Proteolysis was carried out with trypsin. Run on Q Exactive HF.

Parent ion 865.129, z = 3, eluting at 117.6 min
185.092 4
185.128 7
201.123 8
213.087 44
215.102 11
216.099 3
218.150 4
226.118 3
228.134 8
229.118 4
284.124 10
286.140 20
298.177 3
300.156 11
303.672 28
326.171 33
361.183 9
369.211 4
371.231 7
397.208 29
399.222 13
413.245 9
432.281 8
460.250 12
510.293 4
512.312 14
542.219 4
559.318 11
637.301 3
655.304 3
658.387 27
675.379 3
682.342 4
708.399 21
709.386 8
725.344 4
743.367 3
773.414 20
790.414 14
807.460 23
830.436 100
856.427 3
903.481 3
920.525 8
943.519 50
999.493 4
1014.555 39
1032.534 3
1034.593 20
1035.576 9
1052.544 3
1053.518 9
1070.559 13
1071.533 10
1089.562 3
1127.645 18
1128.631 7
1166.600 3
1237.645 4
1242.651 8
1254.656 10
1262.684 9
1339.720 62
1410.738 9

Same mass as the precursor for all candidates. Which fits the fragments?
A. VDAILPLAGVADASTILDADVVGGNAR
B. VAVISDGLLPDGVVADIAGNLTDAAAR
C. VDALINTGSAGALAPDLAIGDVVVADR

C
Totals of matched b and y ions: 4 for A, 0 for B and 15 for C.

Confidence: high
Annotated peaks: 185.092 int PD-CO | 185.128 int AL | 201.123 int DL-CO | 213.087 int PD | 215.102 b2 | 216.099 int NT | 228.134 int IN | 229.118 int DL | 284.124 int APD | 286.140 b3 | 300.156 int DAL | 326.171 int PDL | 361.183 y3 | 371.231 a4 | 397.208 int LAPD | 399.222 b4 | 460.250 y4 | 510.293 int PDLAI | 512.312 b5 | 559.318 y5 | 658.387 y6 | 709.386 b7-H2O | 773.414 y7 | 830.436 y8 | 943.519 y9 | 1014.555 y10 | 1032.534 y22-H2O²⁺ | 1052.544 b12-H2O | 1053.518 b12-NH3 | 1089.562 y23-NH3²⁺ | 1127.645 y11 | 1166.600 b13-NH3 | 1237.645 b14-NH3 | 1254.656 b14 | 1339.720 y13
Likely co-fragmented peptide: NKGLVYDIEGNQDINLVFETIAK [z=3] - 218.150 y2 | 432.281 y4 | 675.379 b6 | 807.460 y7 | 1034.593 y9